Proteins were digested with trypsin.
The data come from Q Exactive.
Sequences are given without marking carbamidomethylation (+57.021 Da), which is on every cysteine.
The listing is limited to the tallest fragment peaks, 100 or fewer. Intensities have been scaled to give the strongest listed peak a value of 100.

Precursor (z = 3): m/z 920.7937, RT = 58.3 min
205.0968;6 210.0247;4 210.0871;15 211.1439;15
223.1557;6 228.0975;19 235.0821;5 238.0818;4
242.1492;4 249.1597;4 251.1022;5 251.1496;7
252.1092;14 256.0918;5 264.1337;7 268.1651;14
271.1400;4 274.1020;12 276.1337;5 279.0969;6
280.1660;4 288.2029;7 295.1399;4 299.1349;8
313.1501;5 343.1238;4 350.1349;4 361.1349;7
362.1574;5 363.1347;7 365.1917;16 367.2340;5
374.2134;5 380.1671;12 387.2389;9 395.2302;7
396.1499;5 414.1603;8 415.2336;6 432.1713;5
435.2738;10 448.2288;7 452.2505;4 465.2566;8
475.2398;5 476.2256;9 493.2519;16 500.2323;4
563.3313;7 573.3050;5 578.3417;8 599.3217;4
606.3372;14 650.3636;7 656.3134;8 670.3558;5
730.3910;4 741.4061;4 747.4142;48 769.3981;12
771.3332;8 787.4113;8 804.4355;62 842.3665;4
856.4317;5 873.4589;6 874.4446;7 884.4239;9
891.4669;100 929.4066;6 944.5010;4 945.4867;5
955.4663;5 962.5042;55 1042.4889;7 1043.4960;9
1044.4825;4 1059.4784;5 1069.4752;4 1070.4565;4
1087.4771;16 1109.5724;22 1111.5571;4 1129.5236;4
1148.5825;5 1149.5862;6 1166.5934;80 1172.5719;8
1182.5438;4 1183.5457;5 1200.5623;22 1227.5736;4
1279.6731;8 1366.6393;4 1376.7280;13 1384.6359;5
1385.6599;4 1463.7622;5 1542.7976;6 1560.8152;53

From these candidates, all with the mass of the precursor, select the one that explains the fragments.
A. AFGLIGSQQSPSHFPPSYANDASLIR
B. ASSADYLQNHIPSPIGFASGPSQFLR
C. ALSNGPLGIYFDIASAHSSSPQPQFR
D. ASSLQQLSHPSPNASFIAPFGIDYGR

(B)

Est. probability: 99%
Peak assignments:
205.0968  int GF
211.1439  int IP
223.1557  int HI-CO
228.0975  b3-H2O
242.1492  int LQ
251.1022  int DY-CO
251.1496  int HI
252.1092  int NH
256.0918  int SAD-H2O
268.1651  int PIG
274.1020  int SAD
276.1337  int QF
279.0969  int DY
288.2029  y2
295.1399  int PSQ-H2O
299.1349  b4-H2O
313.1501  int PSQ
350.1349  int ADY
361.1349  int SSAD
365.1917  int NHI
374.2134  y6++
380.1671  int QNH
395.2302  int IPSP
414.1603  b5-H2O
415.2336  int PIGF
432.1713  b5
435.2738  y3
452.2505  int PSPIG
493.2519  int LQNH
563.3313  y4
573.3050  int PSQFL
599.3217  int PSPIGF
650.3636  y5
730.3910  y6-NH3
747.4142  y6
787.4113  y7-NH3
804.4355  y7
873.4589  y8-H2O
874.4446  y8-NH3
891.4669  y8
944.5010  y9-H2O
945.4867  y9-NH3
962.5042  y9
1059.4784  a10
1069.4752  b10-H2O
1070.4565  b10-NH3
1087.4771  b10
1109.5724  y10
1148.5825  y11-H2O
1149.5862  y11-H2O M+1
1166.5934  y11
1172.5719  a11
1182.5438  b11-H2O
1183.5457  b11-NH3
1200.5623  b11
1279.6731  y12
1366.6393  b13-H2O
1376.7280  y13
1384.6359  b13
1463.7622  y14
1542.7976  y15-H2O
1560.8152  y15